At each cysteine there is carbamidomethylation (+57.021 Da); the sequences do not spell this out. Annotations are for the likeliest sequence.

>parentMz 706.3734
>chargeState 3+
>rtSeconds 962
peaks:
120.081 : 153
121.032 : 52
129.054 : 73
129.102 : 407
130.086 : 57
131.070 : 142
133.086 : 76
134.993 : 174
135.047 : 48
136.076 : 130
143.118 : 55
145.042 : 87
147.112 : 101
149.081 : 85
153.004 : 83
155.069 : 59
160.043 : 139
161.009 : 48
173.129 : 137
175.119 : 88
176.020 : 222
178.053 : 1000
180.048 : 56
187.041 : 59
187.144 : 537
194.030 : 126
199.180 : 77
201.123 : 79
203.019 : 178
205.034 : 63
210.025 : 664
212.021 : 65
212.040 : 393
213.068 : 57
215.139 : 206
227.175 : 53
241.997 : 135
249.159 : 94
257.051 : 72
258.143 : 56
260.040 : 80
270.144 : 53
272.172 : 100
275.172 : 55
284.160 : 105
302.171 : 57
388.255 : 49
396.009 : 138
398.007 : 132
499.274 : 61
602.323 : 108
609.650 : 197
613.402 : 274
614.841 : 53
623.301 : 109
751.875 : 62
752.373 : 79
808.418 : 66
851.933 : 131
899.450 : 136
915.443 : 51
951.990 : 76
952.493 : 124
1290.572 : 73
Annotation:
147.112 → y1
275.172 → y2
388.255 → y3
613.402 → y5
751.875 → y15++
808.418 → y16++
851.933 → y17++
951.990 → y19++
215.139 → b2
302.171 → b3
129.102 → y1-H2O
130.086 → y1-NH3
258.143 → y2-NH3
284.160 → b3-H2O
187.144 → a2
752.373 → y15++ M+1
952.493 → y19++ M+1
Hits: {"TLSISLSEDGGGGKSDPKLQK": "fairly confident"}
Modified residues: none; Error: -1.3 ppm; Matched intensity: 28%; Cleavages seen: 9 of 20; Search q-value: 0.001; Protein: Protein ITPRID2 (Itprid2, Q922B9); Protein positions: 324-344; Protein's organism: Mus musculus

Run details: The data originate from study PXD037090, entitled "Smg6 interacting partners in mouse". The biological source of the sample is Mus musculus. Adult mouse testis lysate in nondenaturing buffer; IP with anti-SMG6, anti-SMG7 or rabbit IgG on Dynabeads Protein G; washed; nanoLC (C18, 30 min gradient) Orbitrap MS with HCD data-dependent acquisition. Recorded for this sample: material: testis lysate; treatment: immunoprecipitation with anti-SMG7. Enzyme used for proteolysis: trypsin. Instrument: LTQ Orbitrap Elite, HCD.